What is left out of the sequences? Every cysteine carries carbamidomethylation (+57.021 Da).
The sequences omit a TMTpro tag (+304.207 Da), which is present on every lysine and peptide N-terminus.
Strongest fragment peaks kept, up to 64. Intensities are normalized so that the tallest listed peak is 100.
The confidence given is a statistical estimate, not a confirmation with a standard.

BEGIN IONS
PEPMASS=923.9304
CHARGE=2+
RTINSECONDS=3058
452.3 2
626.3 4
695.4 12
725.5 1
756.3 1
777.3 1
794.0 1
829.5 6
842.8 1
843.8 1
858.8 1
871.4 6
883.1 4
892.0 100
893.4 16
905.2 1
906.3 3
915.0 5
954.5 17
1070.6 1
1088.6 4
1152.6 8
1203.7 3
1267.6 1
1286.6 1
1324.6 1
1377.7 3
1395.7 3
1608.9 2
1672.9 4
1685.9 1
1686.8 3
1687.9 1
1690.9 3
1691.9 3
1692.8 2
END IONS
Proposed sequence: FAGDSGDGM[Oxidation]QLTGDR 99%
PTMs: oxidation on M9; Formula: C69[13C]7H120N20[15N]2O29S; Mass error: -1.4 ppm; Explained intensity: 31%; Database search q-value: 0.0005; Neutral mass: 1845.846 Da
Matched peaks: 452.3: b1, 695.4: b4, 893.4: y8, 915.0: p-H2O++, 954.5: b7, 1152.6: y11, 1286.6: b10, 1377.7: y14-H2O, 1395.7: y14, 1672.9: b14

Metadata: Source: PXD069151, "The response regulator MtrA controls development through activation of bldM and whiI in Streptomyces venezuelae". organism=Streptomyces venezuelae. The study asks how the response regulator MtrA controls development in Streptomyces venezuelae, whose deletion mutant is bald on R2YE but sporulates on MYM agar. Wild-type and mtrA deletion strains were grown on MYM or R2YE (without glucose) agar and compared by TMT-multiplexed proteomics. The sample: strain: NRRL B-65442; material: mycelium from agar colonies; time: 5 days; mixed channels: wild type and mtrA deletion, each on MYM agar and R2YE agar; genome: NZ_CP018074.1. Enzyme used for proteolysis: trypsin. The instrument was Orbitrap Eclipse, and the fragmentation method was CID. MS2 resolution: low (0.5 m/z tolerance).